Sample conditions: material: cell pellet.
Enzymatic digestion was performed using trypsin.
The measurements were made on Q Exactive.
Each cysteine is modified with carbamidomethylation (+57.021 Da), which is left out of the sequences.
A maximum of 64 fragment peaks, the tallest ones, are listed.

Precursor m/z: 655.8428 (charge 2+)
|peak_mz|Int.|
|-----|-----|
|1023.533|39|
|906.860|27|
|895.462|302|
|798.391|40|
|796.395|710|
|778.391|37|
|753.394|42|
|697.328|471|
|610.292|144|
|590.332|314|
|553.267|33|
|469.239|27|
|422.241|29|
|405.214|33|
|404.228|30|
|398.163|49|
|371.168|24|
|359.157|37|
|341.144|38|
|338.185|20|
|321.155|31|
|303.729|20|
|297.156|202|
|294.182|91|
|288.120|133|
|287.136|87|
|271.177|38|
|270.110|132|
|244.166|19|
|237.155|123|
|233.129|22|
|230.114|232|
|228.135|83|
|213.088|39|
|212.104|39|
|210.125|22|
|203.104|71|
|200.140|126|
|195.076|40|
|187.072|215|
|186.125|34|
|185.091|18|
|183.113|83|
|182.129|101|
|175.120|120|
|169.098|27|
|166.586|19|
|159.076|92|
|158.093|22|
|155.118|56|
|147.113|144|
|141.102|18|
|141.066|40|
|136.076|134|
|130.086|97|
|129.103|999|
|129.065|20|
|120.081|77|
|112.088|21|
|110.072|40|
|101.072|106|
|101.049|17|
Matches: {"AKADTAYPAQFK": "near certain"}
PTMs: none
Precursor error: +3.4 ppm
Residues the ladder does not order: A1-K2, D4-A6, P8-A9
Fragment assignments:
101.072,imm Q
120.081,imm F
129.103,y1-H2O
130.086,y1-NH3
136.076,imm Y
147.113,y1
182.129,b2-H2O
183.113,b2-NH3
200.140,b2
270.110,ADT-H2O internal
271.177,b3
288.120,ADT internal
294.182,y2
297.156,PAQ internal
359.157,ADTA internal
404.228,y3-H2O
405.214,y3-NH3
422.241,y3
469.239,b5-H2O
590.332,y5
753.394,y6